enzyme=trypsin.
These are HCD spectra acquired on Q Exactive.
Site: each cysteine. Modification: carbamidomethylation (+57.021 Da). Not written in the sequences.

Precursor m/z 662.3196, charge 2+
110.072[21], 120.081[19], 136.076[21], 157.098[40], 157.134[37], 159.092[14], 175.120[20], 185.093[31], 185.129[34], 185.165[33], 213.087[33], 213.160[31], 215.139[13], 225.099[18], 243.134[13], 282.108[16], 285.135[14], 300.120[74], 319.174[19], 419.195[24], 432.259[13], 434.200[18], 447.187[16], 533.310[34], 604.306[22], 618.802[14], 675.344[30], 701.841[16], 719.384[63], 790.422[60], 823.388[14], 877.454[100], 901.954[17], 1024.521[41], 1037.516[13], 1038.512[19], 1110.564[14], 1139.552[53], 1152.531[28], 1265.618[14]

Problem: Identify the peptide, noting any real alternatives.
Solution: SPDFSAWTAVSR
ID confidence: very strong, 99%

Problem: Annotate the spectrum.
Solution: 120.081 F immonium; 157.098 a2; 159.092 W immonium; 175.120 y1; 185.093 b2; 213.087 internal PD; 282.108 b3-H2O; 300.120 b3; 419.195 a4; 432.259 y4; 447.187 b4; 533.310 y5; 618.802 y11^2; 719.384 y6; 790.422 y7; 877.454 y8; 1024.521 y9; 1139.552 y10
Another precursor seems to contribute: LASTLVHLGEYQAAVDSGR/3 at m/z 663.01, with 185.129 b2; 319.174 y3; 434.200 y4; 604.306 y6; 675.344 y7; 1152.531 y11; 1265.618 y12